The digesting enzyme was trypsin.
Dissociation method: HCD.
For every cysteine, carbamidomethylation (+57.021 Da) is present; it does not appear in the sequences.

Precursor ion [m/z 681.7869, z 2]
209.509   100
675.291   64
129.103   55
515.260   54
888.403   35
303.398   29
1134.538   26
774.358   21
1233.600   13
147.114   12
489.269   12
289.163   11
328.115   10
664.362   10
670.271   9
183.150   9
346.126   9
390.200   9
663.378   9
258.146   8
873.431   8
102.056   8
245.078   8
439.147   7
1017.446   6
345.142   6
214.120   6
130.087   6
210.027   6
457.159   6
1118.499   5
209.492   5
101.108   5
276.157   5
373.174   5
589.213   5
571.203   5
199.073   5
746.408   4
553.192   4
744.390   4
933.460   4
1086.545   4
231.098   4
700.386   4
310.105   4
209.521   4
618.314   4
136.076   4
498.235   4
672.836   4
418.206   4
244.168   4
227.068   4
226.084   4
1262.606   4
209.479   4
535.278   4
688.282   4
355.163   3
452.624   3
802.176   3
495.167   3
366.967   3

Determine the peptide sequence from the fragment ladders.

Converting the precursor at m/z 681.7869 (2+) to neutral mass gives 1361.559 Da.

The y series goes from the C-terminus, and its starting value is water plus a proton (19.018):
y2 289.163: +270.145 = perhaps N + R (order unknown)
y3 418.206: +129.043 = E
y4 515.260: +97.054 = P
y5 675.291: +160.031 = C(+57.02)
y6 774.358: +99.067 = V
y7 888.403: +114.045 = N
y8 1017.446: +129.043 = E
y9 1118.499: +101.053 = T
Mass difference, last y ion to MH+: 244.07 = perhaps D + E (order unknown)

b ladder, starting at 1.007 for a proton, read from the N-terminus:
b2 245.078: +244.071 = perhaps D + E, or M(+15.99) + P (order unknown)
b3 346.126: +101.048 = T
b5 589.213: +243.087 = perhaps D + Q, or E + N, or G + W (order unknown)
b6 688.282: +99.069 = V

Sequence with mass gaps: <244.071>TENVCPE<270.145>.

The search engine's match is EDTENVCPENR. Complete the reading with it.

ED weighs 244.070, for the gap of 244.071.
NR weighs 270.144, for the gap of 270.145.
The whole peptide comes to 1361.552 Da, against 1361.559 measured.

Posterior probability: 99%
Assignments: 102.056 = a1, 227.068 = b2-H2O, 245.078 = b2, 289.163 = y2, 328.115 = b3-H2O, 345.142 = internal TEN, 346.126 = b3, 418.206 = y3, 457.159 = b4-H2O, 498.235 = y4-NH3, 515.260 = y4, 571.203 = b5-H2O, 589.213 = b5, 670.271 = b6-H2O, 675.291 = y5, 688.282 = b6, 774.358 = y6, 888.403 = y7, 1017.446 = y8, 1118.499 = y9